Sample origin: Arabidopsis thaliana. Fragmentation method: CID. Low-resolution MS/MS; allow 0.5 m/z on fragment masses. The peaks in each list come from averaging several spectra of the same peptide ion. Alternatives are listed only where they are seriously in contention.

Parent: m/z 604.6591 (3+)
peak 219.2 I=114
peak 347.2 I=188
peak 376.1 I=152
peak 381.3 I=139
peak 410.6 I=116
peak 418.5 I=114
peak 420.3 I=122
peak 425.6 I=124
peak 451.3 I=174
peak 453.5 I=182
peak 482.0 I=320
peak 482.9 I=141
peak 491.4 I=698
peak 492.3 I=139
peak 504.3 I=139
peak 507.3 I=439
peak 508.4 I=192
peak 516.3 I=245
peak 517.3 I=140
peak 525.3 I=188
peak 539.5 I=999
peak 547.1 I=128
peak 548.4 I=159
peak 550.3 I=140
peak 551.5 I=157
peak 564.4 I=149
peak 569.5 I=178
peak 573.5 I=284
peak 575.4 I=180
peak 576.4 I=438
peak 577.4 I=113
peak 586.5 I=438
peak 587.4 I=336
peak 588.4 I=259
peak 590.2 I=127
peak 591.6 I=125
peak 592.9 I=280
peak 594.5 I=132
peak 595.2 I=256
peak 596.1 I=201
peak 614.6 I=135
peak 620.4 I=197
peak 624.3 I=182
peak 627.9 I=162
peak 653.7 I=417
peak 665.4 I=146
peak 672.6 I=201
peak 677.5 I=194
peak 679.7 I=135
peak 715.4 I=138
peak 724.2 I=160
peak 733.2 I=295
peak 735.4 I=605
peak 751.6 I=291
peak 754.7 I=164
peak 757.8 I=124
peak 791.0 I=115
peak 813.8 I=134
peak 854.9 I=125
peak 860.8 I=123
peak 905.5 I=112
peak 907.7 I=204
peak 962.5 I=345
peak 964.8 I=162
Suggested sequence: (+304.21)-IVSFVGGIDLC(+57.02)DGR (80%); else (+304.21)-IVSFVGGLDLC(+57.02)DGR (20%)
The I/L forms fit the peaks equally well.
Annotation for the leading candidate:
347.2 y3
507.3 y4
620.4 y5
735.4 y6
905.5 y8
453.5 y8++
962.5 y9
482.0 y9++
751.6 b4
907.7 b6
539.5 b8++
653.7 b10++
791.0 b12++
586.5 b3-H2O
576.4 a3
508.4 y4 M+1